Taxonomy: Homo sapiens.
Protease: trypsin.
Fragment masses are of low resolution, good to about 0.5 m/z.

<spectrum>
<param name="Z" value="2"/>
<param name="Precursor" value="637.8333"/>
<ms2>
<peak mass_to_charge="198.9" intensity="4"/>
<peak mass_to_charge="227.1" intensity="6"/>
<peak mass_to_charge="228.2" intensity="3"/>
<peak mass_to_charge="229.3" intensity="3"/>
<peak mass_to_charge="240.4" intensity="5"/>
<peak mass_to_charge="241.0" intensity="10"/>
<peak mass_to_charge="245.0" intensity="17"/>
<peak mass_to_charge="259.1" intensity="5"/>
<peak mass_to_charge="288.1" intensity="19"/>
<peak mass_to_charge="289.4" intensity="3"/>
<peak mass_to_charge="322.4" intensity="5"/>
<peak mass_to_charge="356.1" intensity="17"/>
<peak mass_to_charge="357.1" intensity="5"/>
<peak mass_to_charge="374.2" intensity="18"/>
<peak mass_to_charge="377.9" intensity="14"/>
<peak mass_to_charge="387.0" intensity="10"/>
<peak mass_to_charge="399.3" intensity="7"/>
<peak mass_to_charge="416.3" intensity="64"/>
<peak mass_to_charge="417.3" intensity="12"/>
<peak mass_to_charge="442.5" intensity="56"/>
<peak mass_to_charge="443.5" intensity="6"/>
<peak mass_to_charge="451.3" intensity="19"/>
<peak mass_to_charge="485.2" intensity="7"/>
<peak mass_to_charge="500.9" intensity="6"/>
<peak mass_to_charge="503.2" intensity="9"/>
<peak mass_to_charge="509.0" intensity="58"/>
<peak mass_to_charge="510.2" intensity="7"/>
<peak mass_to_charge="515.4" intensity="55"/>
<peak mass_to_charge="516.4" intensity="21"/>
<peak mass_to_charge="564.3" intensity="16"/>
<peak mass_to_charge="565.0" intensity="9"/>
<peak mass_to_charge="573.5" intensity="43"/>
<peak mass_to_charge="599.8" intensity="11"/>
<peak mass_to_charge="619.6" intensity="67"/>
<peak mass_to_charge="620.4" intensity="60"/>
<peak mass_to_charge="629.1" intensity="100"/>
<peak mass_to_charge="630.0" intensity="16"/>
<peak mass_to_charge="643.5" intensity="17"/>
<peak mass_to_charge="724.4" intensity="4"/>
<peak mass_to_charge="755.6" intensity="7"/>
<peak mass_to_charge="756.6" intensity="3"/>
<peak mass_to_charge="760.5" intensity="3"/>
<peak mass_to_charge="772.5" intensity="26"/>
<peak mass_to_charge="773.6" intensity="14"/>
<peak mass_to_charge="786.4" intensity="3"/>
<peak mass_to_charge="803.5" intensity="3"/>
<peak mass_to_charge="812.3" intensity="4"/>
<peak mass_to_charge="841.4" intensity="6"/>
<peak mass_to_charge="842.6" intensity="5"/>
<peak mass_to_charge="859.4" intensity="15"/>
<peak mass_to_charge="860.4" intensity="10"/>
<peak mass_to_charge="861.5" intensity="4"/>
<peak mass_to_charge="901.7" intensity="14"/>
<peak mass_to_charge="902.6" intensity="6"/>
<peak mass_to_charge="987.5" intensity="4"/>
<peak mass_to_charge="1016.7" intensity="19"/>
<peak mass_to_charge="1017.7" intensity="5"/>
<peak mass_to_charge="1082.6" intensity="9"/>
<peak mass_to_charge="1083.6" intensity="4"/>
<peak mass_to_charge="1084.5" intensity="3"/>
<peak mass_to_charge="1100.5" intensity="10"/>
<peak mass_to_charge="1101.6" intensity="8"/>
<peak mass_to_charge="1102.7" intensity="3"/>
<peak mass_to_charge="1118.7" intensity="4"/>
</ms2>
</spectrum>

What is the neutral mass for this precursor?
The value is 1273.652 Da, the product of (m/z − 1.00728) and 2.

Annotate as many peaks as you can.
241.0 b2-18 | 259.1 b2 | 288.1 y2 | 322.4 y5^2 | 356.1 b3-18 | 374.2 b3 | 377.9 y6-18^2 | 387.0 y6^2 | 399.3 y3-17 | 416.3 y3 | 417.3 y3+i | 442.5 y7-18^2 | 451.3 y7^2 | 485.2 b4-18 | 503.2 b4 | 509.0 y8^2 | 515.4 y4 | 516.4 y4+i | 564.3 y9-18^2 | 573.5 y9^2 | 629.1 prec-18^2 | 643.5 y5 | 755.6 y6-17 | 756.6 y6-17+i | 760.5 b6 | 772.5 y6 | 773.6 y6+i | 841.4 b7-18 | 859.4 b7 | 860.4 b7+i | 901.7 y7 | 902.6 y7+i | 987.5 b8 | 1016.7 y8 | 1017.7 y8+i | 1082.6 b9-18 | 1100.5 b9 | 1101.6 b9+i

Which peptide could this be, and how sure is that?
[Acetyl]-SEDEEKVKLR
Confidence in the match: 99%

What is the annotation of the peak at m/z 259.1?
That peak, m/z 259.1, is b2: the first 2 residues (SE), charge 1+.

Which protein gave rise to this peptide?
Syntaxin-17 (STX17, P56962), residues 2 to 11.

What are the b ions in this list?
b2, b3, b4, b6, b7, b8 and b9.